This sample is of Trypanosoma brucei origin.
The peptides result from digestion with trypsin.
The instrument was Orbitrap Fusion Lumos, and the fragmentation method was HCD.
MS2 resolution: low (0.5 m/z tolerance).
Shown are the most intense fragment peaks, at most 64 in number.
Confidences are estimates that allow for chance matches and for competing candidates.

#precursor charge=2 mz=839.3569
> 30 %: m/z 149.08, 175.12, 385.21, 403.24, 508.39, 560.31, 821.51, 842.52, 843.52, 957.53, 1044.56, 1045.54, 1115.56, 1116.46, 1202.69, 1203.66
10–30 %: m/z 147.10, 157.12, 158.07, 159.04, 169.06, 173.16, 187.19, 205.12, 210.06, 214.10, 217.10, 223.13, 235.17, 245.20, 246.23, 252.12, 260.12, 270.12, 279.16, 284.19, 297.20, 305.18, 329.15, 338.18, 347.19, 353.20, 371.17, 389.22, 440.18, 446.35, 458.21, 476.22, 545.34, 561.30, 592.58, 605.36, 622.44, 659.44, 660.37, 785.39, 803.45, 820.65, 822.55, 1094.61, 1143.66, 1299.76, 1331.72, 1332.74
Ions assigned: y2 +YR at 338.18 | y4 +GI at 508.39 | y5 +N at 622.44 | y6 +Y at 785.39 | y7 +G at 842.52 | y8 +D at 957.53 | y9 +S at 1044.56 | y10 +A at 1115.56 | y11 +S at 1202.69 | y12 +E at 1331.72 | b4 at 347.19 | b5 +E at 476.22 | y5-NH3 at 605.36 | b2-H2O at 157.12 | b3-H2O at 214.10 | b4-H2O at 329.15 | b5-H2O at 458.21 | b6-H2O at 545.34 | a2 at 147.10 | b2 or y1 at 175.12 | y7 isotope at 843.52 | y9 isotope at 1045.54 | y10 isotope at 1116.46 | y11 isotope at 1203.66 | y12 isotope at 1332.74
Possible peptides:
1. SSGDESASDGYNGIYR (99%)
PTMs: none | Molecular formula: C68H100N20O30 | Calculated monoisotopic mass: 1676.6914 Da | Matched intensity: 49% | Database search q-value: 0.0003 | Protein: Dynamin-type G domain-containing protein (Tb07.22O10.400, Q57XN3) | Residues: 68-83 | Protein's organism: Trypanosoma brucei | Order not shown by the fragments: S1-D4, G13-I14, Y15-R16